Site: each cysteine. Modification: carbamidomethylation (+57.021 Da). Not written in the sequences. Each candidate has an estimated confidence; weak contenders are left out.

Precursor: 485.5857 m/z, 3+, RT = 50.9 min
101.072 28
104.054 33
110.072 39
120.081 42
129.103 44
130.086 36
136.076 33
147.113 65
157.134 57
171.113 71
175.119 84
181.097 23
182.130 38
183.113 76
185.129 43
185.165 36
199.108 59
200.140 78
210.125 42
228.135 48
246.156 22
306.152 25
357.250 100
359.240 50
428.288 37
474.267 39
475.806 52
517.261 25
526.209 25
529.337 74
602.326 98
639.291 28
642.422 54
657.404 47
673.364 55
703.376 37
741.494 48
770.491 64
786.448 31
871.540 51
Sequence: MEAHGILTGADLAR
Estimated confidence: 0.99
Share of listed intensity explained: 23%; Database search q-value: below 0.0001; Protein's organism: Paracoccus denitrificans; Measured neutral mass: 1453.735 Da
Peak annotations: 175.119 = y_1 | 246.156 = y_2 | 359.240 = y_3 | 474.267 = y_4 | 602.326 = y_6 | 703.376 = y_7 | 526.209 = b_5 | 639.291 = b_6 | 104.054 = imm. M | 110.072 = imm. H
Another precursor seems to contribute: QVVLTAPIK [z=2] - 147.113 = y_1 | 228.135 = b_2 | 357.250 = y_3 | 428.288 = y_4 | 529.337 = y_5 | 642.422 = y_6

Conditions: The sample material stems from Paracoccus denitrificans PD1222. Experimental condition: strain: PD1222; material: cells; time: mid-exponential phase; extract: SDS lysate, tryptic peptides (SP3). The peptides come from proteins digested with trypsin. Analysis was carried out on Q Exactive.